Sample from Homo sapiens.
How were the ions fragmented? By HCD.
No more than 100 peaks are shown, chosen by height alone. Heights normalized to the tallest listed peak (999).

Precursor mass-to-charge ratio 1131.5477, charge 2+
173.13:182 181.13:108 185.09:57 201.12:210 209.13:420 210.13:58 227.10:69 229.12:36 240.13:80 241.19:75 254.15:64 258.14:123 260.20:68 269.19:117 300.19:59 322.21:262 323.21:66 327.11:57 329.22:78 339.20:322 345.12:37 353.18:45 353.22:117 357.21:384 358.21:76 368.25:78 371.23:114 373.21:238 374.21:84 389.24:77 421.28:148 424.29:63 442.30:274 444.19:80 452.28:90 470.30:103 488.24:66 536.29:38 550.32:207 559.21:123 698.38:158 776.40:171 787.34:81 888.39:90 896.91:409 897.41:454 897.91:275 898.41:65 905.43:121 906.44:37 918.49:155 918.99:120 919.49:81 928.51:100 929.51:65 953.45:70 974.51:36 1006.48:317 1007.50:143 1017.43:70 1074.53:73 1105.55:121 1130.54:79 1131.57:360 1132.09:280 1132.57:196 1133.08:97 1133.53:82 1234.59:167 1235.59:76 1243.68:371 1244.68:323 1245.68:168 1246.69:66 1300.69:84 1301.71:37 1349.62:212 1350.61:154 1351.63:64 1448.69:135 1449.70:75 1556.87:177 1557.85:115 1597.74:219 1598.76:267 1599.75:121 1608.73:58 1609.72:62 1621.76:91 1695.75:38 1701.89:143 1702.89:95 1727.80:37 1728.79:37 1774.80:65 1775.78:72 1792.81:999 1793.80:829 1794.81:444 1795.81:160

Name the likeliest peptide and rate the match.
SLVGLPSC[+57.0215]VDEVTEC[+57.0215]NLELK
Certainty: 0.99
Competing matches: none close

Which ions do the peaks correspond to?
a2	173.13
internal PS	185.09
b2	201.12
internal EV	229.12
y2	260.20
b3	300.19
internal PSC[+57.0215]-H2O	327.11
a4	329.22
b4-H2O	339.20
internal PSC[+57.0215]	345.12
b4	357.21
b4 iso1	358.21
y3-H2O	371.23
y3	389.24
a5	442.30
internal PSC[+57.0215]V	444.19
b5-H2O	452.28
b5	470.30
y6	776.40
y15-NH3(2+)	888.39
y15(2+)	896.91
y15(2+) iso1	897.41
y15(2+) iso2	897.91
y15(2+) iso3	898.41
y7	905.43
y7 iso1	906.44
y16(2+)	953.45
y8	1006.48
y9	1105.55
y10	1234.59
y10 iso1	1235.59
y11	1349.62
y12	1448.69
y12 iso1	1449.70
y13	1608.73
y13 iso1	1609.72
y14	1695.75
y15-H2O	1774.80
y15	1792.81
y15 iso1	1793.80
y15 iso2	1794.81
y15 iso3	1795.81

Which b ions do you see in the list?
b2, b3, b4 and b5.

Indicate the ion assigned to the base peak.
At m/z 1792.81: y15, corresponding to the last 15 residues (PSCVDEVTECNLELK), charge 1+.